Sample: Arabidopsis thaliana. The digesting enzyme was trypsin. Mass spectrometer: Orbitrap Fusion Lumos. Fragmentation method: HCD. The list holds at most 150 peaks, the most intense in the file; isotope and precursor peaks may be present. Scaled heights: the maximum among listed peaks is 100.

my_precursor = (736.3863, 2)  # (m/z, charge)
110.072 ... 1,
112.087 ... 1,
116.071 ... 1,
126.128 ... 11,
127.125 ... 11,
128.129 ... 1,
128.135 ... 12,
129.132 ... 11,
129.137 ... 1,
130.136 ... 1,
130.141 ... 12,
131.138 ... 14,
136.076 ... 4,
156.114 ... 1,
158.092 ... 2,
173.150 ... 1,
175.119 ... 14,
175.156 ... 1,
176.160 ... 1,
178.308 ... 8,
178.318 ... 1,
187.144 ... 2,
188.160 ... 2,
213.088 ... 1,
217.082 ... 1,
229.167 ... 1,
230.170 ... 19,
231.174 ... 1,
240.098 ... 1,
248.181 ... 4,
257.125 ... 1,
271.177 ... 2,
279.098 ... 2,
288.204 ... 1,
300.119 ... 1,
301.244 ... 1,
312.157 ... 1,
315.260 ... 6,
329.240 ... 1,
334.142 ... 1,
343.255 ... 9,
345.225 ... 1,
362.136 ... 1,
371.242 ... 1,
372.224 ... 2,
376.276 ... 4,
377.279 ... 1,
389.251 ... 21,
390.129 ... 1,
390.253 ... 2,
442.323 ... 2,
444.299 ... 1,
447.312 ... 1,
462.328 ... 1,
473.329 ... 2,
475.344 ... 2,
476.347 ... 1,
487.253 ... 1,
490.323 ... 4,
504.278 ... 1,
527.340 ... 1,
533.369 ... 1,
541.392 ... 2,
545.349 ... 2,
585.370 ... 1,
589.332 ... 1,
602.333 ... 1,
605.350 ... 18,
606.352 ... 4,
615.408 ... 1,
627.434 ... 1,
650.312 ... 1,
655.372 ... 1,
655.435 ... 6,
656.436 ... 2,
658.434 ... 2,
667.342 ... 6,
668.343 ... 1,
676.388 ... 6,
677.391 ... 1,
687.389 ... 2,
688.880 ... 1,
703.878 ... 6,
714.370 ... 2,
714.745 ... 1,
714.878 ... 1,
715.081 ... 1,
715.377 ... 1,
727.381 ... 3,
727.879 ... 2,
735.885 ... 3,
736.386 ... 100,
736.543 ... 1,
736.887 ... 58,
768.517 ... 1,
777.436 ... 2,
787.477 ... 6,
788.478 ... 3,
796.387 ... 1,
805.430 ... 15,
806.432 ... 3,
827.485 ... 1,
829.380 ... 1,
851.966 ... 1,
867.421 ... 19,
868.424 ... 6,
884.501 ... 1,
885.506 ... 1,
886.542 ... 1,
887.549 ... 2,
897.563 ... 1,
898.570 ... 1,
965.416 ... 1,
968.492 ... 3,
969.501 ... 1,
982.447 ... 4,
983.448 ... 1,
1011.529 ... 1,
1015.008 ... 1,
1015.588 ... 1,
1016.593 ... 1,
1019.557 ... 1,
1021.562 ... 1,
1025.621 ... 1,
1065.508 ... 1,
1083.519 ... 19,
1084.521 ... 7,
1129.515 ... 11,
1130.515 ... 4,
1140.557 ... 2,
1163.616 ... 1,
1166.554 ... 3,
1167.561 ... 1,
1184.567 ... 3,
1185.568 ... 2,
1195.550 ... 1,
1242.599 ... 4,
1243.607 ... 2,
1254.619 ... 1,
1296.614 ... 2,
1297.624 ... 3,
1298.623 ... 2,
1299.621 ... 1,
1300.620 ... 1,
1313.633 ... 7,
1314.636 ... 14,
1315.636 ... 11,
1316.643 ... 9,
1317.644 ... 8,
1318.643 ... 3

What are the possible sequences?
{"(tmt)-LFDAEYDTLR": 0.99}

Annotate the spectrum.
y1	175.119
y2	288.204
y3	389.251
y4	504.278
y5	667.342
y6	796.387
y7	867.421
y8	982.447
y9	1129.515
b1	343.255
b2	490.323
b3	605.350
b4	676.388
b5	805.430
b6	968.492
b7	1083.519
b8	1184.567
y1-NH3	158.092
y2-NH3	271.177
y3-H2O	371.242
y3-NH3	372.224
y4-NH3	487.253
y5-NH3	650.312
y8-NH3	965.416
b7-H2O	1065.508
b8-H2O	1166.554
a1	315.260
a2	462.328
a5	777.436
parent-H2O++	727.381
parent++	736.386
int. DT	217.082
int. YD	279.098
int. FDA	334.142
Imm-R-NH3	112.087
Imm-Y	136.076
tag ion	230.170
tag reporter	126.128
tag reporter	127.125
tag reporter	128.129
tag reporter	128.135
tag reporter	129.132
tag reporter	129.137
tag reporter	130.136
tag reporter	130.141
tag reporter	131.138
tag ion 13C	231.174
y3 13C	390.253
b3 13C	606.352
y5 13C	668.343
b4 13C	677.391
parent-H2O++ 13C	727.879
parent++ 13C	736.887
b5 13C	806.432
y7 13C	868.424
b6 13C	969.501
y8 13C	983.448
b7 13C	1084.521
y9 13C	1130.515
b8-H2O 13C	1167.561
b8 13C	1185.568

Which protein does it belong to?
Glucan endo-1,3-beta-glucosidase 6 (At5g58090, Q93Z08), residues 53 to 62.

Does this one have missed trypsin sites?
No missed sites.